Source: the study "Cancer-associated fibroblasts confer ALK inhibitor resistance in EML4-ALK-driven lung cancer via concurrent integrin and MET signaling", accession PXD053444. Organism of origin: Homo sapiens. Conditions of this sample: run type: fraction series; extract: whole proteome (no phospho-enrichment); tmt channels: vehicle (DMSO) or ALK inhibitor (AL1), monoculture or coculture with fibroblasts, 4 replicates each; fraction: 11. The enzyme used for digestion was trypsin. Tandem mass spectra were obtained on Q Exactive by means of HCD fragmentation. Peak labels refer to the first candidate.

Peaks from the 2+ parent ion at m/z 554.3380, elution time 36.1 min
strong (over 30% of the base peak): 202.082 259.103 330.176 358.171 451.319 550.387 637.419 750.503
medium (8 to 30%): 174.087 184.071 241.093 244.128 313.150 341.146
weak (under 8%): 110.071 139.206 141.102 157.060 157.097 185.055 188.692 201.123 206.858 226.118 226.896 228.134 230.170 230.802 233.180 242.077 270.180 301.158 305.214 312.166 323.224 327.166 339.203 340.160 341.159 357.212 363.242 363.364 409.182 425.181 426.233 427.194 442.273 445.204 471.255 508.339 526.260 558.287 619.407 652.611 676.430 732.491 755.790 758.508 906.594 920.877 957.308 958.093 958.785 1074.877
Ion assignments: 451.319 is y(1), 550.387 is y(2), 637.419 is y(3), 750.503 is y(4), 906.594 is y(6), 202.082 is b(2), 259.103 is b(3), 358.171 is b(4), 471.255 is b(5), 558.287 is b(6), 619.407 is y(3)-H2O, 732.491 is y(4)-H2O, 184.071 is b(2)-H2O, 185.055 is b(2)-NH3, 241.093 is b(3)-H2O, 242.077 is b(3)-NH3, 340.160 is b(4)-H2O, 341.146 is b(4)-NH3, 174.087 is a(2), 330.176 is a(4), 157.097 is internal-GV, 201.123 is internal-IS, 226.118 is internal-SGV-H2O, 244.128 is internal-SGV, 270.180 is internal-GVI, 357.212 is internal-SGVI, 305.214 is cleaved tag
Best candidate: NSGVISVK(+304.21) 0.99
Elemental formula: C42[13C]7H87N11[15N]2O15
Share of listed intensity explained: 83%
Bonds covered: 6 of 7
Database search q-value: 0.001
Neutral mass: 1106.661 Da
Residues whose order the peaks leave open: N1-S2